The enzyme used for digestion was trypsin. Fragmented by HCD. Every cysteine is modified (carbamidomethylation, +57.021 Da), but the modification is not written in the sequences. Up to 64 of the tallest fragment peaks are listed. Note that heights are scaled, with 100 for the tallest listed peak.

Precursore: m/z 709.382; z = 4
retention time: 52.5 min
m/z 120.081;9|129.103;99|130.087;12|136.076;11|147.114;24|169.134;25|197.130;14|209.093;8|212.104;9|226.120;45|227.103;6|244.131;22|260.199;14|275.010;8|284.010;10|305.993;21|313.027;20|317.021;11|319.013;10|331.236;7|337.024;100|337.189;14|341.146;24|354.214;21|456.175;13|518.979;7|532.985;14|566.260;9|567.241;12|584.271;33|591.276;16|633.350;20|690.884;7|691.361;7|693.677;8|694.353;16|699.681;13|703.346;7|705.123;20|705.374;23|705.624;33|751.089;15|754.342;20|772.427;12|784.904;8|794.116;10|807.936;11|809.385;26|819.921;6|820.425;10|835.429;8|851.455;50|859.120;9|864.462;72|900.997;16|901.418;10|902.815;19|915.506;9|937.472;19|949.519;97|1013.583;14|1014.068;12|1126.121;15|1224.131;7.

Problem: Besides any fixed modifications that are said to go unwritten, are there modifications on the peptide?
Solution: No modification to report.

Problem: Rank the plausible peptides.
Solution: KDPNEPQKPVSAYALFFRDTQAAIK - high

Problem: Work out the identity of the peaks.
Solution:
147.114: y1
260.199: y2
331.236: y3
690.884: y12^2
772.427: y13^2
807.936: y14^2
851.455: y15^2
900.997: y16^2
949.519: y17^2
633.350: y17^3
1126.121: y20^2
751.089: y20^3
864.462: y23^3
902.815: y24^3
244.131: b2
584.271: b5
809.385: b7
937.472: b8
835.429: b22^3
859.120: b23^3
129.103: y1-H2O
130.087: y1-NH3
226.120: b2-H2O
227.103: b2-NH3
566.260: b5-H2O
567.241: b5-NH3
705.123: precursor-NH3^4
169.134: internal-PV-CO
197.130: internal-PV
212.104: internal-PN
341.146: internal-PNE
354.214: internal-PQK
456.175: internal-DPNE
694.353: internal-PNEPQK
120.081: imm(F)
136.076: imm(Y)
705.374: precursor-NH3^4 isotope
705.624: precursor-NH3^4 2nd isotope

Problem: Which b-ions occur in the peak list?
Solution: b2, b5, b7, b8, b22 and b23.

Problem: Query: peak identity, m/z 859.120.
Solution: The ion at m/z 859.120 is b23^3, corresponding to the first 23 residues (KDPNEPQKPVSAYALFFRDTQAA), charge 3+.

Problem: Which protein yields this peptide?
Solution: Thymocyte selection-associated high mobility group box protein TOX (TOX, O94900), residues 256 to 280 (other genes whose proteins hold it: 3).

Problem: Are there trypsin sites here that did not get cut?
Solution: Yes, 2; the enzyme did not cut after K1 and R18.